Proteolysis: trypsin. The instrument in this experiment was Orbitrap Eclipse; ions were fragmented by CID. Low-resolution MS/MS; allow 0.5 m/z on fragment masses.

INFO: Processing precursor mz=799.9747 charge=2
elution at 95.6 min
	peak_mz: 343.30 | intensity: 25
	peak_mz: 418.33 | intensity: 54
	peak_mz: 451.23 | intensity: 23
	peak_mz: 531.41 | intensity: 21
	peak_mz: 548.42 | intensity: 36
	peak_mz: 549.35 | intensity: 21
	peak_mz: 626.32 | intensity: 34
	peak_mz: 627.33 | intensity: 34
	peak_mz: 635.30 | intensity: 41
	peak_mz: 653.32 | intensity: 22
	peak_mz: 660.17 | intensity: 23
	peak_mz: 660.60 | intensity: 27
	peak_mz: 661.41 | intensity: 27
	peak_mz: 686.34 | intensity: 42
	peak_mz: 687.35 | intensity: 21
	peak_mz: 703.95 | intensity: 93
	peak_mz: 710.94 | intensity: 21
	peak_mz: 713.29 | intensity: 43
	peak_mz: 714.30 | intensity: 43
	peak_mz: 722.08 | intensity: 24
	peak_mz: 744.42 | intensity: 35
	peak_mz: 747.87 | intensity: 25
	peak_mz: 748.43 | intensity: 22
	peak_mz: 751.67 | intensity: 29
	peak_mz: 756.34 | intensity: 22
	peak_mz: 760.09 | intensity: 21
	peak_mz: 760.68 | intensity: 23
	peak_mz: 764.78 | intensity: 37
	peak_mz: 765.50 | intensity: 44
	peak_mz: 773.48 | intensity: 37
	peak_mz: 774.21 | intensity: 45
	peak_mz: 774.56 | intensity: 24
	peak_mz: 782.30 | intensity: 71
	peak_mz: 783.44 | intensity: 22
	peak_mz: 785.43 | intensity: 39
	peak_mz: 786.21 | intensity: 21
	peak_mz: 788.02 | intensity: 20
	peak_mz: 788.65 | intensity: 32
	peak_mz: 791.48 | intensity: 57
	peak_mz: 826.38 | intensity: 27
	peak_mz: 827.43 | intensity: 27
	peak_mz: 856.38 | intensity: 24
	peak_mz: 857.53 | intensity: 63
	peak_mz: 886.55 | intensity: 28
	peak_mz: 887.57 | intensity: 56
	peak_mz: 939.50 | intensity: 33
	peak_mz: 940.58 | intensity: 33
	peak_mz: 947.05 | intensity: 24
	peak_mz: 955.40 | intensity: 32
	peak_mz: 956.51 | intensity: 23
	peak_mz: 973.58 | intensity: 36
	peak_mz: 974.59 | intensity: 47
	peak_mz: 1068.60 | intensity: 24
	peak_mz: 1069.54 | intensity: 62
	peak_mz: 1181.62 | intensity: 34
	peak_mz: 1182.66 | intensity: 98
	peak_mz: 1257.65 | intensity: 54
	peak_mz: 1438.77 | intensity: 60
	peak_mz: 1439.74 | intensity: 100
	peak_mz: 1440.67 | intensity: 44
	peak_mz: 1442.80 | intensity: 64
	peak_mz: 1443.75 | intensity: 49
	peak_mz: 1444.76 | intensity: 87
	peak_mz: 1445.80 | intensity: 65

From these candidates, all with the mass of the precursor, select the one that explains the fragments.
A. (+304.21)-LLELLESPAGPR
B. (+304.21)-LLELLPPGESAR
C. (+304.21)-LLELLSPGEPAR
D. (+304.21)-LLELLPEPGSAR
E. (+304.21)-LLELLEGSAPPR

(C)
Matched fragment ions of the b and y series: 10 for A, 10 for B, 13 for C, 10 for D and 10 for E.

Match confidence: secure, 99%
Assigned peaks:
* 418.33 = b1
* 713.29 = y7
* 773.48 = b4
* 973.58 = b6
* 626.32 = y6
* 1181.62 = y11
* 939.50 = y9
* 886.55 = b5
* 660.60 = b3
* 826.38 = y8
* 343.30 = y3
* 1068.60 = y10
* 531.41 = b2